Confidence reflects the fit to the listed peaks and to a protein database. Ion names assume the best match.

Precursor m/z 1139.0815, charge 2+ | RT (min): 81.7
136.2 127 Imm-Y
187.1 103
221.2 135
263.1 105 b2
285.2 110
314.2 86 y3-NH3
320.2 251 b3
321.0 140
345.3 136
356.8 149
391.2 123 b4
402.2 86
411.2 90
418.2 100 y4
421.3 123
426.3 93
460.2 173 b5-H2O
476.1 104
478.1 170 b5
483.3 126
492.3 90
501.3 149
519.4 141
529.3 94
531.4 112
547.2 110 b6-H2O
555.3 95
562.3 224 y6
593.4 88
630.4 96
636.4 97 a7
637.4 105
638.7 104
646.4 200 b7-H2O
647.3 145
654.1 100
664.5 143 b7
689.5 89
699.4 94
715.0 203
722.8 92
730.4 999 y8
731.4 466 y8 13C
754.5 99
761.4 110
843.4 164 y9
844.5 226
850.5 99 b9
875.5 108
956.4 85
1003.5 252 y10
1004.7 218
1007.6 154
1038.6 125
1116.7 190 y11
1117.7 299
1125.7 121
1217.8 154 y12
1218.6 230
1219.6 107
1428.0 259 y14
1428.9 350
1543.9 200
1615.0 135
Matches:
1) VYGASSVADPLTLC(+57.02)LPAGSSVGR | 0.99
Monoisotopic mass: 2276.1471 Da | Precursor mass error: +0.6 ppm | Order not shown by the fragments: V1-Y2, S6-V7, A8-D9, P10-L11, P16-A17, G18-S19, S20-R23

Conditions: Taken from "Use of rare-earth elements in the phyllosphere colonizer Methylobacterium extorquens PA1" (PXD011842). The specimen is from Methylorubrum extorquens PA1. Recorded for this sample: strain: PA1; material: bacterial cells. Cleavage enzyme: trypsin. Fragment spectra were generated by HCD and measured on Orbitrap Fusion. Fragment tolerance: 0.5 m/z.